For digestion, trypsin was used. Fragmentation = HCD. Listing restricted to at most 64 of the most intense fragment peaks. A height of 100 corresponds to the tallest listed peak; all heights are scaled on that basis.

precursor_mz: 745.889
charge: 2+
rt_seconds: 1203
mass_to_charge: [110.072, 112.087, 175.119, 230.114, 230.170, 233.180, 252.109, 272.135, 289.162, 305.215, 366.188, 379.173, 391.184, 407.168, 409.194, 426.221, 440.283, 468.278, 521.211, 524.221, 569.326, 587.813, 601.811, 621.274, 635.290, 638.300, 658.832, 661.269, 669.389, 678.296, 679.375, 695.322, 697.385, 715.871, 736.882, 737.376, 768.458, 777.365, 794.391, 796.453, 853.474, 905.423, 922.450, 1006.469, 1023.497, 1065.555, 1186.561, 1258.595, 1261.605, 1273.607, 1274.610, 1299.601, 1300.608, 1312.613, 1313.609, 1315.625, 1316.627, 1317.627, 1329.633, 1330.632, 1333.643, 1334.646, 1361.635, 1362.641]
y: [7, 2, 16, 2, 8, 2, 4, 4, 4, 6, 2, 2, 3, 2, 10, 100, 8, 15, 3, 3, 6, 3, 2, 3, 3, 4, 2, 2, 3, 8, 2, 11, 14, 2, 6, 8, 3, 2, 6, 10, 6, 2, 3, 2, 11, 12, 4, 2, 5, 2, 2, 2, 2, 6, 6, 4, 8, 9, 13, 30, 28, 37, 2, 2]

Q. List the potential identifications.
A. [TMTpro]-YTQVGPDHNR
Chance of being right: 0.99
Other contenders: none

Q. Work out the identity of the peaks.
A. imm. H (110.07), imm. R-NH3 (112.09), y1 (175.12), int(TQ) (230.11), int(HN) (252.11), y2-NH3 (272.14), y2 (289.16), cleaved tag (305.22), int(GPDH) (407.17), y3-NH3 (409.19), y3 (426.22), a1 (440.28), b1 (468.28), y4-NH3 (524.22), b2 (569.33), b8^2+ (601.81), y5-NH3 (621.27), y5 (638.30), b9^2+ (658.83), a3 (669.39), y6-NH3 (678.30), b3-H2O (679.38), y6 (695.32), b3 (697.39), p-H2O^2+ (736.88), p-NH3^2+ (737.38), a4 (768.46), y7-NH3 (777.37), y7 (794.39), b4 (796.45), b5 (853.47), y8-NH3 (905.42), y8 (922.45), y9-NH3 (1006.47), y9 (1023.50), b7 (1065.56)